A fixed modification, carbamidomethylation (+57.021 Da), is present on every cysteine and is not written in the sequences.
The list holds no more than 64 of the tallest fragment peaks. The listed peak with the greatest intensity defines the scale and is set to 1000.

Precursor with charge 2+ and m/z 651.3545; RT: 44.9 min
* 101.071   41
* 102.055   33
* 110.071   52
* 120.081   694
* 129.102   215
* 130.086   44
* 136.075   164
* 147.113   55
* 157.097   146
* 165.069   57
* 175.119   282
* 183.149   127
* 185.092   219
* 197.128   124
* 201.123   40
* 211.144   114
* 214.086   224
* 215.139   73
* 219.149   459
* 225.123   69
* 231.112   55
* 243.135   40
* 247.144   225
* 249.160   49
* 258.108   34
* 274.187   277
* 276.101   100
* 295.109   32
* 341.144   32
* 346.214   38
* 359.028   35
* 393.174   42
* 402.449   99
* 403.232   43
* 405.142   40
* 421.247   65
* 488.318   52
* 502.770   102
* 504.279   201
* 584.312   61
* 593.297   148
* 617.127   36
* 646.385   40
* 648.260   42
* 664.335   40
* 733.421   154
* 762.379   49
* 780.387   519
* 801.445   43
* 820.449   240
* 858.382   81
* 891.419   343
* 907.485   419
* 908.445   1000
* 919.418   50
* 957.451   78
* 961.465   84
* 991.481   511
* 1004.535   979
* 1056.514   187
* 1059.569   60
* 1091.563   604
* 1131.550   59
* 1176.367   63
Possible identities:
- LPSPSSSSALSLR - 0.99
Mods: none; Chemical formula: C55H96N16O20; Calculated monoisotopic mass: 1300.6987 Da; Precursor mass error: -3.2 ppm; Matched intensity: 29%; Bonds covered: 8 of 12; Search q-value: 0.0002; Species: Schistosoma mansoni; Order not fixed by the main ion series: L1-P2, S8-A9, L10-L12
Identified fragments:
y1	175.119
a2	183.149
b2	211.144
y4	488.318
y10++	502.770
y6	646.385
y7	733.421
y8	820.449
y9	907.485
y10	1004.535
y11	1091.563
Likely co-fragmented peptide: VFM[Oxidation]QEFTEVR (2+, m/z 651.31): b2 247.144, y2 274.187, y3 403.232, y4 504.279, y6 780.387, y7 908.445

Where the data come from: The sample was taken from Schistosoma mansoni. Sample conditions: material: esophageal fragment of adult worm; time: adult, 45 days after mouse infection. The protein sample was treated with trypsin for digestion. Acquisition was done on Q Exactive HF.